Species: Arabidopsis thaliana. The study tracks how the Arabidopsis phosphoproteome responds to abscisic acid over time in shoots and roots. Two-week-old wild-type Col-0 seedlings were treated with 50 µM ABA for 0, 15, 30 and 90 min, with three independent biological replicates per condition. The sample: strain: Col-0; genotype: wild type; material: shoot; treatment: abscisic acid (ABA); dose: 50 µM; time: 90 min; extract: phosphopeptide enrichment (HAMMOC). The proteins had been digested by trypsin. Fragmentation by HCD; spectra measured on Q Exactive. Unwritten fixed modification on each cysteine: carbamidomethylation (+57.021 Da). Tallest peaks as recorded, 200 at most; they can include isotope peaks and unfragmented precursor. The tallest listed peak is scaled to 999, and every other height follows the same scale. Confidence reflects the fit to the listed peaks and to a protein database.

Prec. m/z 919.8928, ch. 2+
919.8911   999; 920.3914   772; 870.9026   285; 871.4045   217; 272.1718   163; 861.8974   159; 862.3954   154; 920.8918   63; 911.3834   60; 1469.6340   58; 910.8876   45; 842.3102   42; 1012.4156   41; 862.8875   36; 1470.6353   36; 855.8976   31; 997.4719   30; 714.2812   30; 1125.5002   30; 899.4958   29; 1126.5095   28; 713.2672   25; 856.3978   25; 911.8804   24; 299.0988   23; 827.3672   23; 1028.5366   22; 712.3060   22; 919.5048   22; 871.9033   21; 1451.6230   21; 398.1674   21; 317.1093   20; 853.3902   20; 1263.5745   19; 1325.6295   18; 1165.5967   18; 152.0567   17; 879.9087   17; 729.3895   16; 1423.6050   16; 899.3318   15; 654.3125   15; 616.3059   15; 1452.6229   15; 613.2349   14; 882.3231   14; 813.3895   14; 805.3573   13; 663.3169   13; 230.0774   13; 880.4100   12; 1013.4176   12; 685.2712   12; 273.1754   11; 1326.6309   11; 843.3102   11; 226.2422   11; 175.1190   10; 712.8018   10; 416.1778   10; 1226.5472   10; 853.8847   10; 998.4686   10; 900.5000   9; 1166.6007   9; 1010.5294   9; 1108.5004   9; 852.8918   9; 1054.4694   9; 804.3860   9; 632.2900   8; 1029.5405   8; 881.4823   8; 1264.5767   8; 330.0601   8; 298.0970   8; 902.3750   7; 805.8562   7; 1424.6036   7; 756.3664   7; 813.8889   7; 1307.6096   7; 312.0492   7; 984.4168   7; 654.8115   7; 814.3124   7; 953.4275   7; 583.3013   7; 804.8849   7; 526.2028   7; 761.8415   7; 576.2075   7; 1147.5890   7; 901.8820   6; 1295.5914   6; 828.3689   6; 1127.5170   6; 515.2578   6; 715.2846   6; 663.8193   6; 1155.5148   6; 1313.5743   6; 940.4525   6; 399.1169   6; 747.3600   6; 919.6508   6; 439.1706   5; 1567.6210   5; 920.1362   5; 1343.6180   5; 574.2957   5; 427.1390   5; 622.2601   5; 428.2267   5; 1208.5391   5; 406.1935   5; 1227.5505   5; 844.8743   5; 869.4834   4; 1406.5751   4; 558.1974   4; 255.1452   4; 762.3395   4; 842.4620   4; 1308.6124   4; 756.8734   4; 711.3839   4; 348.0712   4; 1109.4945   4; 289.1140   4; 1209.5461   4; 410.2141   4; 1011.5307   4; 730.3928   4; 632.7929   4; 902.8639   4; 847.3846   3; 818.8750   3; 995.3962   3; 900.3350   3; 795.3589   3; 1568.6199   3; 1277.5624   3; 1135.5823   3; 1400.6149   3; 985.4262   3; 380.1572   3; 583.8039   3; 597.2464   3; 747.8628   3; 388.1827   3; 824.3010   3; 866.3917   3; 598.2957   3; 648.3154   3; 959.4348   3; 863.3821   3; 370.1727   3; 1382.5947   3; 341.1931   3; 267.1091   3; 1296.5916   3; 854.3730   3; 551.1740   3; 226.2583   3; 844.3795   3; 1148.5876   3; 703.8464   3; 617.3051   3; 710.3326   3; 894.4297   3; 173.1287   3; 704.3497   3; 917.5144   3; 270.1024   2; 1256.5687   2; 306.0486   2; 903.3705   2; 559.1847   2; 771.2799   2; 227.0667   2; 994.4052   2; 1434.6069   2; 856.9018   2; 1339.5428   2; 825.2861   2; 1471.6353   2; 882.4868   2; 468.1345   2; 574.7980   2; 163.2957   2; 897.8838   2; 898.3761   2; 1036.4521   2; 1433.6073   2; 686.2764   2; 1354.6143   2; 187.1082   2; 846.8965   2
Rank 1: DNSVCHEGIITSSS[Phospho]PR
Match probability: 99%
Modifications: phosphorylation on S14
Precursor error: +2.4 ppm
Cleavages seen: 14 of 15
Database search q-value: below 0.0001
Neutral mass: 1837.771 Da
Peak annotations: 175.1190 is y1, 187.1082 is SV internal, 230.0774 is b2, 255.1452 is y2-NH3, 267.1091 is HE internal, 270.1024 is CH-CO internal, 272.1718 is y2, 273.1754 is y2 13C, 289.1140 is a3, 298.0970 is CH internal, 299.0988 is b3-H2O, 317.1093 is b3, 341.1931 is y3-H3PO4, 388.1827 is a4, 398.1674 is b4-H2O, 416.1778 is b4, 427.1390 is CHE internal, 428.2267 is y4-H3PO4, 439.1706 is y3, 515.2578 is y5-H3PO4, 526.2028 is y4, 558.1974 is b5-H2O, 559.1847 is b5-NH3, 576.2075 is b5, 583.3013 is y11-H3PO4 2+, 583.8039 is y11-H3PO4 2+ 13C, 613.2349 is y5, 616.3059 is y6-H3PO4, 617.3051 is y6-H3PO4 13C, 632.2900 is y11 2+, 632.7929 is y11 2+ 13C, 663.3169 is y12-H3PO4 2+, 663.8193 is y12-H3PO4 2+ 13C, 685.2712 is a6, 686.2764 is a6 13C, 712.3060 is y12 2+, 712.8018 is y12 2+ 13C, 713.2672 is b6, 714.2812 is y6, 715.2846 is y6 13C, 729.3895 is y7-H3PO4, 730.3928 is y7-H3PO4 13C, 756.3664 is y14-H3PO4 2+, 756.8734 is y14-H3PO4 2+ 13C, 761.8415 is y13 2+, 762.3395 is y13 2+ 13C, 805.3573 is y14 2+, 805.8562 is y14 2+ 13C, 813.3895 is y15-H3PO4 2+, 813.8889 is y15-H3PO4 2+ 13C, 814.3124 is a7, 824.3010 is b7-H2O, 825.2861 is b7-NH3, 827.3672 is y7, 828.3689 is y7 13C, 842.3102 is b7, 843.3102 is b7 13C, 870.9026 is p-H3PO4 2+, 871.4045 is p-H3PO4 2+ 13C, 871.9033 is p-H3PO4 2+ 13C2, 899.3318 is b8, 899.4958 is y9-H3PO4, 900.3350 is b8 13C, 900.5000 is y9-H3PO4 13C, 910.8876 is p-H2O 2+, 911.3834 is p-NH3 2+, 911.8804 is p-NH3 2+ 13C, 919.8911 is p 2+, 920.3914 is p 2+ 13C, 920.8918 is p 2+ 13C2, 940.4525 is y8, 984.4168 is a9, 985.4262 is a9 13C, 994.4052 is b9-H2O, 995.3962 is b9-NH3, 997.4719 is y9, 998.4686 is y9 13C, 1012.4156 is b9, 1013.4176 is b9 13C, 1028.5366 is y10-H3PO4, 1029.5405 is y10-H3PO4 13C, 1108.5004 is y10-H2O, 1109.4945 is y10-H2O 13C, 1125.5002 is b10, 1126.5095 is b10 13C, 1127.5170 is b10 13C2, 1165.5967 is y11-H3PO4, 1166.6007 is y11-H3PO4 13C, 1208.5391 is b11-H2O, 1209.5461 is b11-H2O 13C, 1226.5472 is b11, 1227.5505 is b11 13C, 1263.5745 is y11, 1264.5767 is y11 13C, 1313.5743 is b12, 1325.6295 is y12-H3PO4, 1326.6309 is y12-H3PO4 13C, 1382.5947 is b13-H2O, 1400.6149 is b13, 1406.5751 is y12-NH3, 1423.6050 is y12, 1424.6036 is y12 13C, 1469.6340 is b14-H3PO4, 1470.6353 is b14-H3PO4 13C, 1471.6353 is b14-H3PO4 13C2, 1567.6210 is b14, 1568.6199 is b14 13C